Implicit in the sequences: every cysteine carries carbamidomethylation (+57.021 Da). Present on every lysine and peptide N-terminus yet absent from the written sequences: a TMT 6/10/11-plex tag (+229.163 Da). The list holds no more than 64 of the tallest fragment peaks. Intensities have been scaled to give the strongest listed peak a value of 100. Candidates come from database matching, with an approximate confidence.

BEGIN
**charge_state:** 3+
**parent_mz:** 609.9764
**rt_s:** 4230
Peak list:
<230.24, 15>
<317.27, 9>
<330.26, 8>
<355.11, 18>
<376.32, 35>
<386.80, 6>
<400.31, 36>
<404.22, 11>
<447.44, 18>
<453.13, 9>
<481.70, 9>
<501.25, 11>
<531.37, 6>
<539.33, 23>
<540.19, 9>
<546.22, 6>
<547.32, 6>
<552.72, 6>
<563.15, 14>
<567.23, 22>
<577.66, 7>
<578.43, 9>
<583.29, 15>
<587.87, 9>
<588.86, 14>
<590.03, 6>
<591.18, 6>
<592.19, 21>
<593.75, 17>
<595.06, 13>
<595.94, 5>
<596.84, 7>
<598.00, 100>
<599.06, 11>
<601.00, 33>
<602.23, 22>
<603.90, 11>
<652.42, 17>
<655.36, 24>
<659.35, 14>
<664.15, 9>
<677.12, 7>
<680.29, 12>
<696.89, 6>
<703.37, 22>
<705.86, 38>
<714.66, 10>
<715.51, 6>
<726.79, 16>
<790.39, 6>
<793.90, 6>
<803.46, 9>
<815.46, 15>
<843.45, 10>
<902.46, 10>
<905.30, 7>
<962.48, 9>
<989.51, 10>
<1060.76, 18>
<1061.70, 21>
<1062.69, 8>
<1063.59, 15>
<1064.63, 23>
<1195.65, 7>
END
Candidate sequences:
#1 AM[+15.9949]QTLDGYTTTPGAR: 90%
Modified residues: oxidation on M2
Formula: C74[13C]4H127N20[15N]O27S
Monoisotopic mass: 1826.9036 Da
Mass error: +2.1 ppm
Explained intensity: 20%
Cleavages seen: 6 of 14
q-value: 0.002
From protein: RNA-binding protein with multiple splicing 2 (PAPYR_6938, A0ABQ8UIN8)
Position in protein: 239-253
Taxon: Paratrimastix pyriformis
Peak labels: 705.86 = b11-H2O²⁺; 400.31 = y4; 655.36 = b10-H2O²⁺; 703.37 = y7; 563.15 = b8²⁺; 659.35 = b4-H2O; 501.25 = y5; 481.70 = b7²⁺; 962.48 = b7; 677.12 = b4; 790.39 = b5

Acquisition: Sampled organism(s): Paratrimastix pyriformis. Experimental condition: material: cells; tmt channels: differential centrifugation subcellular fractions (LOPIT). Digestion enzyme: trypsin. These are CID spectra acquired on Orbitrap Fusion. Fragment tolerance: 0.5 m/z.